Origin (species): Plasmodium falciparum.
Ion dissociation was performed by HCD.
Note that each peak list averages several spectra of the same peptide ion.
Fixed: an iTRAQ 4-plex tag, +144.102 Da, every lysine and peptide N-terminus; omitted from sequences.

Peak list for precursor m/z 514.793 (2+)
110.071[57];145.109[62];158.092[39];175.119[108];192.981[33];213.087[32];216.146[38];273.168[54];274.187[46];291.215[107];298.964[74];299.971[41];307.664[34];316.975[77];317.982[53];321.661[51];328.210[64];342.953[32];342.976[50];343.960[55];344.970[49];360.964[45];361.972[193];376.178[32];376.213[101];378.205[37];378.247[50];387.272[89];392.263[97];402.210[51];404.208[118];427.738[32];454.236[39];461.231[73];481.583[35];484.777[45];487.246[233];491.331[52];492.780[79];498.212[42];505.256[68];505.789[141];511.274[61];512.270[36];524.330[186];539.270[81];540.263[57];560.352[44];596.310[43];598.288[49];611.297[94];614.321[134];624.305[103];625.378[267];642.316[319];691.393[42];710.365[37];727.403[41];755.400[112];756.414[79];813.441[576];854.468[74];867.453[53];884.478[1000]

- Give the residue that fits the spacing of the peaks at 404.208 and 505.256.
  It works out to 101.048, which fits threonine (T) (residue mass 101.048).

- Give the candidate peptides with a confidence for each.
  - AGMTHIVR	99%

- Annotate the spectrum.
  813.441 y7 | 642.316 b5 | 625.378 y5 | 487.246 b4-H2O | 524.330 y4 | 505.789 parent-H2O++ | 614.321 a5 | 404.208 b3 | 755.400 b6 | 175.119 y1 | 624.305 b5-H2O | 376.213 a3 | 387.272 y3 | 756.414 y6 | 854.468 b7 | 505.256 b4 | 145.109 tag ion | 110.071 imm. H | 273.168 b2 | 321.661 b5++ | 274.187 y2 | 727.403 a6 | 158.092 y1-NH3 | 216.146 b1 | 378.205 b6++ | 427.738 b7++

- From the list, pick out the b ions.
  b1, b2, b3, b4, b5, b6 and b7.

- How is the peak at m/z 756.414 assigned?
  The ion y6 gives the peak at m/z 756.414; it corresponds to the last 6 residues (MTHIVR), charge 1+.